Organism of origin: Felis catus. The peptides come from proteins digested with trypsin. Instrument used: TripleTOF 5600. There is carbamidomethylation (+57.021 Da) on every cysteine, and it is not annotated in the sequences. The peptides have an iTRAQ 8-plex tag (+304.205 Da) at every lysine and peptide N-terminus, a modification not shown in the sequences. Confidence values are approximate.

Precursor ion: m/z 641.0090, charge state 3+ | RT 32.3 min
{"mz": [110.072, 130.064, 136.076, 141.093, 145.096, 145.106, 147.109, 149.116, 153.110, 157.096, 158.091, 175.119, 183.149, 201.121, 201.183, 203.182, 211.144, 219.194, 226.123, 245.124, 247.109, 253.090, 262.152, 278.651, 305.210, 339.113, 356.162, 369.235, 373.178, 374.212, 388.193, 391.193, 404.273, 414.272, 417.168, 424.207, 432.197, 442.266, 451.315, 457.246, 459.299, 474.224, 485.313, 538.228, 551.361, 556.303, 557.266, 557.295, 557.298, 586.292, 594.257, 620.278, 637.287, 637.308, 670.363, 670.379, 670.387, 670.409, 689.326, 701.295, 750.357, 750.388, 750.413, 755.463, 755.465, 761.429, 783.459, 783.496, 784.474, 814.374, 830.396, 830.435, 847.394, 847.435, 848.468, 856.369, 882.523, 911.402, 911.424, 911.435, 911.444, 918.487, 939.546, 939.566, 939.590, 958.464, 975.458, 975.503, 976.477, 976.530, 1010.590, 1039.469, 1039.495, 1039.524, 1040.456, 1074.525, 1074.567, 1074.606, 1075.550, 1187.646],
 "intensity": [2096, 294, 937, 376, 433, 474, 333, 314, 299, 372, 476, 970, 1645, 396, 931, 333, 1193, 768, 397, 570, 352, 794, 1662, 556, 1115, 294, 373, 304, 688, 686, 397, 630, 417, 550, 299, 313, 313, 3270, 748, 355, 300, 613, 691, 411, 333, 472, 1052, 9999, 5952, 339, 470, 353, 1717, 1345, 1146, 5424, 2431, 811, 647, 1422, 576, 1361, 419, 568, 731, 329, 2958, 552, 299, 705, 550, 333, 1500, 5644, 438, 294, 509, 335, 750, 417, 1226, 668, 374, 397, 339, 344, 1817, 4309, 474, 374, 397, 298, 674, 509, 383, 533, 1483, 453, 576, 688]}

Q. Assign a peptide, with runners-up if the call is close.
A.
  HDLLVGAPLYM[Oxidation]ESR	99%

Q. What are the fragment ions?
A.
175.119 → y1
262.152 → y2
391.193 → y3
538.228 → y4
701.295 → y5
814.374 → y6
911.424 → y7
1039.495 → y9
442.266 → b1
557.298 → b2
670.379 → b3
783.459 → b4
882.523 → b5
939.566 → b6
1010.590 → b7
830.435 → b12++
158.091 → y1-NH3
245.124 → y2-NH3
373.178 → y3-H2O
847.435 → y7-CH4SO
1187.646 → y11-CH4SO
414.272 → a1
755.465 → a4
110.072 → H immonium
136.076 → Y immonium
305.210 → whole tag